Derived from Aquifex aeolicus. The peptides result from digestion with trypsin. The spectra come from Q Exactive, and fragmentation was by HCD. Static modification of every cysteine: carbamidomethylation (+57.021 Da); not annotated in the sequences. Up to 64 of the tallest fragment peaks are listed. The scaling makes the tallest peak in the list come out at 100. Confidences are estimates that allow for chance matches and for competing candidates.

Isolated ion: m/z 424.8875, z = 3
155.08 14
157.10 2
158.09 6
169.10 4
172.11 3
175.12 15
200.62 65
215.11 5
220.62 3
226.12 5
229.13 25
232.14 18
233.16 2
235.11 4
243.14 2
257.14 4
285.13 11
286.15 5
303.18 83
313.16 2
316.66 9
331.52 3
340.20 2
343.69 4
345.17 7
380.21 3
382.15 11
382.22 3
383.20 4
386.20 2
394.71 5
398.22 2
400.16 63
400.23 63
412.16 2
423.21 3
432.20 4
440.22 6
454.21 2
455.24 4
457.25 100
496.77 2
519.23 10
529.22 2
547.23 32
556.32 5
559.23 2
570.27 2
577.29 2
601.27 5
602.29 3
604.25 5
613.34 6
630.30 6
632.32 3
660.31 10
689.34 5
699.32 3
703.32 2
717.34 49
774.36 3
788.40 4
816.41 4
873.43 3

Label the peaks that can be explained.
457.25 = y5, 303.18 = y3, 200.62 = y4^2+, 400.23 = y4, 400.16 = b3, 717.34 = b6, 547.23 = b4, 229.13 = y5^2+, 232.14 = y2, 175.12 = y1, 155.08 = internal GP, 382.15 = b3-18, 285.13 = internal FH, 660.31 = b5, 519.23 = a4, 613.34 = y7, 158.09 = y1-17, 440.22 = y5-17, 226.12 = internal GPA, 689.34 = a6, 215.11 = y2-17, 556.32 = y6, 286.15 = y3-17, 383.20 = y4-17, 169.10 = internal PA, 235.11 = a2, 455.24 = internal HFIG, 257.14 = internal FH-28, 432.20 = internal FHF, 788.40 = a7, 816.41 = b7, 632.32 = a5, 873.43 = b8, 220.62 = y5-17^2+, 382.22 = y4-18, 699.32 = b6-18, 157.10 = internal GV, 398.22 = internal HFI, 529.22 = b4-18

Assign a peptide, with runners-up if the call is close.
* DFHFIGVGPAGR | 99%